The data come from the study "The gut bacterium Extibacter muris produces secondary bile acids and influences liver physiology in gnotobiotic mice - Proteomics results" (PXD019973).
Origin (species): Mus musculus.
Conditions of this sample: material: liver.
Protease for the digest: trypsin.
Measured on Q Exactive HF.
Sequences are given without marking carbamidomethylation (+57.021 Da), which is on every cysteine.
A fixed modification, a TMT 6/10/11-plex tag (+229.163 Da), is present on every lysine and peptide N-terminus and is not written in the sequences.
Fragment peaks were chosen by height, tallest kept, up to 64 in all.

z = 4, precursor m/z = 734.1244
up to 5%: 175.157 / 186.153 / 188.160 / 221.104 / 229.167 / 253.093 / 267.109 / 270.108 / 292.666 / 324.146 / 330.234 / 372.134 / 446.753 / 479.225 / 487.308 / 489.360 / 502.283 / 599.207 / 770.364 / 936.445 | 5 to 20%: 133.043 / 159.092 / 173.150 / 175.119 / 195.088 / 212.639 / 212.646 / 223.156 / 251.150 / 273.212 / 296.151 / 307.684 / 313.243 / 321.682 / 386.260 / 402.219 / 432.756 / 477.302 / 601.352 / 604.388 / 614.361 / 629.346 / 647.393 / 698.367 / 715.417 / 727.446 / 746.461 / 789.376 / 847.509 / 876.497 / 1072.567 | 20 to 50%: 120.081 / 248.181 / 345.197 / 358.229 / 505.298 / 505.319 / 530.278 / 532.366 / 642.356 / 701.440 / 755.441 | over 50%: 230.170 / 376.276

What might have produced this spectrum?
- N(+0.98)GQVCFSTQDHKPCNPVEK - 99%

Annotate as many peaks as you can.
120.081 (F immonium), 133.043 (C(cam) immonium), 230.170 (whole tag), 345.197 (b1), 372.134 (int. PCN), 376.276 (y1), 402.219 (b2), 487.308 (y2-H2O), 502.283 (a3), 505.319 (y2), 530.278 (b3), 601.352 (a4), 604.388 (y3), 629.346 (b4), 701.440 (y4), 715.417 (y8++), 789.376 (b5), 936.445 (b6), 1072.567 (y7)